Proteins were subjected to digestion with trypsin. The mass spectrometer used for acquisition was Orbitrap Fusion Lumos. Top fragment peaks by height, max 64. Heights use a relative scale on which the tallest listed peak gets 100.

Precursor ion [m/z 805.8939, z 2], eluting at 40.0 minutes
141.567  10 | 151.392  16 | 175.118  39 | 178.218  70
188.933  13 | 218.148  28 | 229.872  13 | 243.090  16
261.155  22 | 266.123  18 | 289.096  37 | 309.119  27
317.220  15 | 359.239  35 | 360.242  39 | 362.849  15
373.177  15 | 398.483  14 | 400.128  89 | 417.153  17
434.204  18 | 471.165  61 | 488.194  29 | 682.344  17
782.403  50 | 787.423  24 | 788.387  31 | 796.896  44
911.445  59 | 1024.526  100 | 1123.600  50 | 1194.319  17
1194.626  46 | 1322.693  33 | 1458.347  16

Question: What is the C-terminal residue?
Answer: Residue: lysine (K).

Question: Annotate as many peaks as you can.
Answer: y2 = 218.148, b2 = 289.096, y3 = 317.220, b3-17 = 400.128, b3 = 417.153, b4-17 = 471.165, b4 = 488.194, b6-18 = 682.344, y7 = 782.403, parent-18^2 = 796.896, y8 = 911.445, y9 = 1024.526, y10 = 1123.600, y11 = 1194.626, y12 = 1322.693

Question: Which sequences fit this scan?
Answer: QC[Carbamidomethyl]QAVIESSYQVAK (high, 99%)

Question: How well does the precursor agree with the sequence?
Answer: From the calculated m/z, 805.8958, an error of -2.3 ppm follows.

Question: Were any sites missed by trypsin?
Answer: There are none.

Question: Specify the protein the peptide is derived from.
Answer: Carnitine O-palmitoyltransferase 1, muscle isoform (CPT1B, Q92523), residues 525 to 538.

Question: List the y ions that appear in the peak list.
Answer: y2, y3, y7, y8, y9, y10, y11 and y12.